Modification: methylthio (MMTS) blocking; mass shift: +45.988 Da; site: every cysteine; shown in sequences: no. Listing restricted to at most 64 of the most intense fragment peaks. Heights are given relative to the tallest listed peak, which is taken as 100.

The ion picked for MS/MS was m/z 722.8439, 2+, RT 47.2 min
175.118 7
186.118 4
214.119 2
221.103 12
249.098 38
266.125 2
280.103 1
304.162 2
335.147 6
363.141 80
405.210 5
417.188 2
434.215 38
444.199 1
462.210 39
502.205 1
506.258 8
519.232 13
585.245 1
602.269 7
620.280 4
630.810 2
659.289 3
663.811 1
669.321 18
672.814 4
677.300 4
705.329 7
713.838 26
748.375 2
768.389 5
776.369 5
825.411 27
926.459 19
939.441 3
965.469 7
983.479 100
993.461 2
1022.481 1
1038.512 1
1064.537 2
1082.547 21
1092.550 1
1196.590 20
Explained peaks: 175.118: y(1) | 304.162: y(2) | 405.210: y(3) | 506.258: y(4) | 669.321: y(5) | 768.389: y(6) | 825.411: y(7) | 926.459: y(8) | 983.479: y(9) | 1082.547: y(10) | 1196.590: y(11) | 249.098: b(2) | 363.141: b(3) | 462.210: b(4) | 519.232: b(5) | 620.280: b(6) | 677.300: b(7) | 776.369: b(8) | 965.469: y(9)-H2O | 1064.537: y(10)-H2O | 444.199: b(4)-H2O | 502.205: b(5)-NH3 | 602.269: b(6)-H2O | 659.289: b(7)-H2O | 221.103: a(2) | 335.147: a(3) | 434.215: a(4) | 748.375: a(8) | 713.838: parent-H2O^2 | 214.119: internal NV
Call: (-17.03)-QHNVGTGVYTTER
Certainty: 99%
PTMs: cyclisation to pyroglutamate on the N-terminus | Precursor error: -0.7 ppm | Source protein: Lysozyme-1 (lys-1, G3C8W1) | Species: Heligmosomoides polygyrus | Precursor neutral mass: 1443.673 Da

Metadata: Sample: Heligmosomoides polygyrus bakeri. Recorded for this sample: material: excretory-secretory products; time: L4 stage (6 days post infection). Proteins were cut into peptides with trypsin. MS/MS acquired on LTQ Orbitrap Elite.